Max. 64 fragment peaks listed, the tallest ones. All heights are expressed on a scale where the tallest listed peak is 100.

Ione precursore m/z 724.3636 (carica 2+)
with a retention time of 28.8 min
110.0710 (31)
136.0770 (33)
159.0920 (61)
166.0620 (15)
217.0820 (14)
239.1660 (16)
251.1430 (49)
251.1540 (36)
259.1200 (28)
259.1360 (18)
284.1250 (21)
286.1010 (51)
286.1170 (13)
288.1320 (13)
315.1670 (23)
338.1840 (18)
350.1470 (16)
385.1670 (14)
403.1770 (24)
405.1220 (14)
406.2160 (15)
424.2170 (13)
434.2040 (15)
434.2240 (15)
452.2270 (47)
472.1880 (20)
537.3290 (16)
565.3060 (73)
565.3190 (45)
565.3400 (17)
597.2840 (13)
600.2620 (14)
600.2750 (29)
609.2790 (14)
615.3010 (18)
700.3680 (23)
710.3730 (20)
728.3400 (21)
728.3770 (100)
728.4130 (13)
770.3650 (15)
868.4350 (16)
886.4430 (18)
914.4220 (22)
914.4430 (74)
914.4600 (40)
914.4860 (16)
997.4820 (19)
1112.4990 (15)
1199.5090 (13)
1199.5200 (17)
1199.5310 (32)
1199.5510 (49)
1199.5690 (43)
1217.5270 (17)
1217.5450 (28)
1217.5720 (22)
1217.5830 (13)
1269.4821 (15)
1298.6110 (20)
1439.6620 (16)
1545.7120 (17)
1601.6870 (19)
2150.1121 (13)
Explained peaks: imm H 110.0710, imm Y 136.0770, imm W 159.0920, b2+ 251.1540, int. SNI 315.1670, b3+ 338.1840, b4-H2O+ 434.2240, b4+ 452.2270, b5+ 565.3060, b10-H2O++ 600.2750, b10++ 609.2790, b6-H2O+ 710.3730, b6+ 728.3770, b7+ 914.4600, b8-H2O+ 997.4820, b9-H2O+ 1112.4990, b10-H2O+ 1199.5510, b10+ 1217.5720, b11-H2O+ 1298.6110
Match: IHSNIYWTDSVL
Assignment confidence: high, 99%
Modified residues: none
Formula: C67H98N16O20
Precursor error: -1.2 ppm
Explained intensity: 41%
Cleavages seen: 7 of 11
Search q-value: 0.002
Stretches of unproven order: I1-H2, T8-S10, V11-L12

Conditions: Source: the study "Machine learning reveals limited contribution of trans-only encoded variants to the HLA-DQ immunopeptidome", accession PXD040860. Sampled organism(s): Homo sapiens. Sample details: run type: fraction series; strain: IHW09084; material: HLA-homozygous B lymphoblastoid cells; medium: RPMI with 15% fetal bovine serum and sodium pyruvate; extract: HLA-DQ-bound peptides (SPVL3 antibody affinity eluate); fraction: RP-HPLC fraction 24. Digestion protocol: none (no protease). For these measurements the instrument was TripleTOF 5600.